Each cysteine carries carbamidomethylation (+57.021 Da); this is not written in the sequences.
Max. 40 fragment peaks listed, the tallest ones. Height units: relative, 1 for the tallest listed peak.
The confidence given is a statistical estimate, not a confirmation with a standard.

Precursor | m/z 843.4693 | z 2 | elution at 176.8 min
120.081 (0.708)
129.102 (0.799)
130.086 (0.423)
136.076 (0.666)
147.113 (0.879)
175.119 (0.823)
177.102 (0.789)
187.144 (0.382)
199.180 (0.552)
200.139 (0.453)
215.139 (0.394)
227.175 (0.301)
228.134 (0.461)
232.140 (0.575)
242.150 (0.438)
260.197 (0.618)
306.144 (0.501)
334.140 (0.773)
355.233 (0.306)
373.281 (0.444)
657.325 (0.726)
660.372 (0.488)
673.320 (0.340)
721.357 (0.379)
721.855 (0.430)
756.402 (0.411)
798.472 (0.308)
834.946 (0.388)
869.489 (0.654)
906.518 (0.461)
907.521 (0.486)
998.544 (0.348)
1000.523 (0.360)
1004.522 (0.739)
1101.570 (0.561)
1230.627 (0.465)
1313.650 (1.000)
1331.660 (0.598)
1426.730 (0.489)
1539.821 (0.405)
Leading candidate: AINRFPVAEAEDLLK (prob. 90%)
Modified residues: none
Elemental formula: C76H124N20O23
Monoisotopic mass: 1684.9148 Da
Precursor error: +5.5 ppm
Matched intensity: 38%
Bond coverage: 6 of 14
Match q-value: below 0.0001
Observed mass: 1684.924 Da
Residues whose order the peaks leave open: A1-V7, A10-D12
Explained peaks: imm. F = 120.081; y1-18 = 129.102; y1-17 = 130.086; y1 = 147.113; y2 = 260.197; y3 = 373.281; b12^2 = 657.325; b7 = 798.472; precursor-17^2 = 834.946; b8 = 869.489; b9 = 998.544; b12 = 1313.650; b13 = 1426.730; b14 = 1539.821

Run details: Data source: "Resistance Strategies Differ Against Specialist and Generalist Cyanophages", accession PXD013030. Sample details: organism: Synechococcus; treatment: cyanophage infection. Proteolysis was carried out with trypsin. MS instrument: Q Exactive | fragmentation: HCD.